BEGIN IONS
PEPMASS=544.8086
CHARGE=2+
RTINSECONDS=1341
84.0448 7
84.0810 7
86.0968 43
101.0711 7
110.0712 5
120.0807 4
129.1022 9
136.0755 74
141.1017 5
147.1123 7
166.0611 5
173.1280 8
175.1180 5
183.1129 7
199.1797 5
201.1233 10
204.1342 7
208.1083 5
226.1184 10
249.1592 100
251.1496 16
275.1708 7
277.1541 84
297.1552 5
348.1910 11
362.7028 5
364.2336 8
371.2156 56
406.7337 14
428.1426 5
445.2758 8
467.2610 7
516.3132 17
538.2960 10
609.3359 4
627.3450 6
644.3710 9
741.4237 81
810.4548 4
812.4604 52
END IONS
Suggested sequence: YLAPQAGLAGK, high
PTMs: none | Explained intensity: 87% | Bond coverage: 8 of 10 | Neutral mass: 1087.603 Da | Order not shown by the fragments: Y1-L2, G7-L8
Fragment annotation: 147.1123 is y1, 204.1342 is y2, 275.1708 is y3, 445.2758 is y5, 516.3132 is y6, 644.3710 is y7, 741.4237 is y8, 371.2156 is y8++, 812.4604 is y9, 406.7337 is y9++, 277.1541 is b2, 348.1910 is b3, 129.1022 is y1-H2O, 627.3450 is y7-NH3, 362.7028 is y8-NH3++, 249.1592 is a2, 226.1184 is PQ internal, 297.1552 is APQ internal, 467.2610 is PQAGL internal, 538.2960 is PQAGLA internal, 84.0448 is immonium Q-NH3, 84.0810 is immonium K-NH3, 86.0968 is immonium L/I, 101.0711 is immonium Q, 136.0755 is immonium Y

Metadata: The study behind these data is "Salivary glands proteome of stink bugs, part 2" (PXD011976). The sample originates from Nezara viridula. Experimental condition: material: salivary glands; sex and stage: mature female; extract: soluble protein extract, trypsin digest. Digestion protease: trypsin. The instrument in this experiment was Q Exactive Plus.